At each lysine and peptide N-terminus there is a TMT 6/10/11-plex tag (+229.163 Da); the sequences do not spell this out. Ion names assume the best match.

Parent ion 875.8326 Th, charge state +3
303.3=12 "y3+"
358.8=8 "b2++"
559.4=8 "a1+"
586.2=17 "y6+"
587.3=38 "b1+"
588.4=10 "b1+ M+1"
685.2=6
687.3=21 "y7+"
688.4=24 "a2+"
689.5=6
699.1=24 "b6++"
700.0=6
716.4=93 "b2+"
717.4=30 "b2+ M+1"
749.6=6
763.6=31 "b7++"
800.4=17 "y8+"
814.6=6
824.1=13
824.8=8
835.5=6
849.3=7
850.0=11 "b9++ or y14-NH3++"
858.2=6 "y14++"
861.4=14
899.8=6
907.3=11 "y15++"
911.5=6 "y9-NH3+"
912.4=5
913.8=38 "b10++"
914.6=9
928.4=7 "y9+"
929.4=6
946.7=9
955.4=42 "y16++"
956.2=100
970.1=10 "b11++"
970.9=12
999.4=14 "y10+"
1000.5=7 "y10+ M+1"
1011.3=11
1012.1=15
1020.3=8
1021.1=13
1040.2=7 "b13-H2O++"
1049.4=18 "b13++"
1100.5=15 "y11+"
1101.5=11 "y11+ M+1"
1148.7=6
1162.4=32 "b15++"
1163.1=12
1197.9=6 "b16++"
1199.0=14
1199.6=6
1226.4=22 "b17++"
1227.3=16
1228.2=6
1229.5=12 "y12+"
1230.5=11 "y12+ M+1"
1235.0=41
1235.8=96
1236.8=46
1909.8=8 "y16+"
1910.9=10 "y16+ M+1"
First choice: KEPPKEETAQLTGPEAGR, 99%
Mods: only the fixed ones | Theoretical neutral mass: 2624.4742 Da | Error: +0.7 ppm | Bonds covered: 15 of 17 | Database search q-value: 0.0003 | Protein: Protein PRRC2A (PRRC2A, P48634) | Protein positions: 883-900 | Measured neutral mass: 2624.476 Da | Order taken from the database: K5-E6, P14-E15

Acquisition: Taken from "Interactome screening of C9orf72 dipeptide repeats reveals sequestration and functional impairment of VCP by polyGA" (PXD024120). Species: Homo sapiens. Recorded for this sample: strain: HEK293T; material: cells; extract: streptavidin pull-down of biotinylated proteins; mixed conditions: BioID2 alone, BioID2-polyGP, -polyGA, -polyPA, -polyGR, -polyPR, pools. For digestion, trypsin was used. Acquisition details: instrument Orbitrap Fusion Lumos, fragmentation CID. Expect fragment mass errors of up to 0.5 m/z.